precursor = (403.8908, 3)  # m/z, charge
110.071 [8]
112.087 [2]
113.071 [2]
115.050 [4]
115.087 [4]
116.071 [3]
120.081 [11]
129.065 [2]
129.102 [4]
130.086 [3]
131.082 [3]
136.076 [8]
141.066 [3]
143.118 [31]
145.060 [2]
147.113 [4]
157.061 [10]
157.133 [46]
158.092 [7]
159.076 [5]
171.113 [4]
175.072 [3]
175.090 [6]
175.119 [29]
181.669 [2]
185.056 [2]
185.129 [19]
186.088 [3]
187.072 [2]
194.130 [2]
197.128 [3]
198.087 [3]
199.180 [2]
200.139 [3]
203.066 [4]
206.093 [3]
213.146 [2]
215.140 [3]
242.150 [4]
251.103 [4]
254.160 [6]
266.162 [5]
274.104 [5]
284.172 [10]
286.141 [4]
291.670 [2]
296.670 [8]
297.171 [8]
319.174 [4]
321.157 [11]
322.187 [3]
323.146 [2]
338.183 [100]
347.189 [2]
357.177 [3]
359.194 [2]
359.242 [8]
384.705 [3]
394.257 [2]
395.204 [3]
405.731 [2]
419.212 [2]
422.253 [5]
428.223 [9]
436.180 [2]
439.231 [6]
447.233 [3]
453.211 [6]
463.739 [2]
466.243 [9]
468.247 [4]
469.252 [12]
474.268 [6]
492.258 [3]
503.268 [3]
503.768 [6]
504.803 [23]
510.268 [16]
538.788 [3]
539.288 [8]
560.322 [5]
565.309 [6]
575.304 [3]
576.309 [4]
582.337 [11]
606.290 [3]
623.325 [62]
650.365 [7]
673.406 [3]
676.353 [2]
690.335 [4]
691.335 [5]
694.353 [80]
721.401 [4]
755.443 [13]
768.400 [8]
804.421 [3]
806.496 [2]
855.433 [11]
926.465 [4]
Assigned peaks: 147.113 is y1 +K | 284.172 is y2 +H | 469.252 is y4 +GQ | 582.337 is y5 +L | 291.670 is y5++ | 768.400 is y7 +GE | 384.705 is y7++ | 855.433 is y8 +S | 428.223 is y8++ | 926.465 is y9 +A | 463.739 is y9++ | 171.113 is b2 +GL | 129.102 is y1-H2O | 130.086 is y1-NH3 | 266.162 is y2-H2O | 395.204 is y3-NH3 | 565.309 is y5-NH3 | 694.353 is y6-NH3 | 347.189 is y6-H2O++ | 419.212 is y8-H2O++ | 143.118 is a2 | 274.104 is internal SGE | 323.146 is internal GQH | 357.177 is internal GELG | 110.071 is immonium H
Best candidate: GLLASGELGQHK
Probability correct: 99%
Also possible: n/a
Mods: none
Monoisotopic mass: 1208.6513 Da
Precursor mass error: -0.6 ppm
Explained intensity: 28%
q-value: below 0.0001
Species: Mycobacterium tuberculosis

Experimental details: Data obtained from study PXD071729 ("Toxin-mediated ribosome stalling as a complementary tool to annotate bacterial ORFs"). The sample was obtained from Mycobacterium tuberculosis H37Rv. Digestion was done with trypsin. The instrument was Orbitrap Eclipse.